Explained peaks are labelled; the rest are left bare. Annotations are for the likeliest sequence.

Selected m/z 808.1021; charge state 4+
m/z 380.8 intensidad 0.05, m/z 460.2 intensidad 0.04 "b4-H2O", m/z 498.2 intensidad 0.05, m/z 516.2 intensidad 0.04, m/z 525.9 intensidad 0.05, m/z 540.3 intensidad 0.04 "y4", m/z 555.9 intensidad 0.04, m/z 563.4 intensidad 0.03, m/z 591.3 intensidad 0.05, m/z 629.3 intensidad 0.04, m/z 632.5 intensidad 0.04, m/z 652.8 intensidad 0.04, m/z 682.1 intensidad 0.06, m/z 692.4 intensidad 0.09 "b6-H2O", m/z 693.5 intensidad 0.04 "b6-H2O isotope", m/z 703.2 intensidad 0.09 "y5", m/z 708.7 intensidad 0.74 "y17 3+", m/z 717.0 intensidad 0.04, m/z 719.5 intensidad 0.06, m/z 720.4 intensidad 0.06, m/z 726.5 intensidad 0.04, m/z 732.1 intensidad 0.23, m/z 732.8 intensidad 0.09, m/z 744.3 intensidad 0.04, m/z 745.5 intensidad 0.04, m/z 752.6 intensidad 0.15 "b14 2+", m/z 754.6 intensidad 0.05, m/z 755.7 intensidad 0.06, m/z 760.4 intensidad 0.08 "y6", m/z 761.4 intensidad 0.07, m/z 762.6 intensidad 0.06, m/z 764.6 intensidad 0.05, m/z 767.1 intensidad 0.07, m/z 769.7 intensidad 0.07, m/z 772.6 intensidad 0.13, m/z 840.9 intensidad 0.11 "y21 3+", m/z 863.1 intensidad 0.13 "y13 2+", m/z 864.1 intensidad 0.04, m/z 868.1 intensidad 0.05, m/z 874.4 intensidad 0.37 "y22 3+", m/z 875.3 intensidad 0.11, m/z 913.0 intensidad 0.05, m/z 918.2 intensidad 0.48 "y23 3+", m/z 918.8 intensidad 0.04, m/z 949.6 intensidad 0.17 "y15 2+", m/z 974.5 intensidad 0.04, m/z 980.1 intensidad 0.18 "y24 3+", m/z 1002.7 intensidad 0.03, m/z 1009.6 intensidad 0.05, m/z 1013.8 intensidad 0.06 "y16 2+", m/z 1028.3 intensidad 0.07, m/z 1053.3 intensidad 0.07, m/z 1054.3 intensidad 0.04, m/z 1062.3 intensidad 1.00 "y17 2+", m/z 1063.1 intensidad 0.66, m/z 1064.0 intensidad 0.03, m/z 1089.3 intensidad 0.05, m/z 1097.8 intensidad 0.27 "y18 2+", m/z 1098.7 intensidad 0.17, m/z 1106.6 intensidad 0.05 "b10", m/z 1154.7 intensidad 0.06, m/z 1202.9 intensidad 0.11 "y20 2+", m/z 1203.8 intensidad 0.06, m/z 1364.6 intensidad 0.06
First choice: FGSWMTDPLAPEGDN[Deamidated]RVWYMDGYHNNR
How sure: favoured, 75%
Other contenders: FGSWMTDPLAPEGDNRVWYMDGYHNNR isolated at M+1, outside chance, 10%
A deamidated peptide is hard to tell from a heavier isotope of the unmodified one.

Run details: Species in the dataset: Mus musculus and Rattus norvegicus. The digestion used trypsin. Fragmentation | CID. Fragment masses are of low resolution, good to about 0.5 m/z.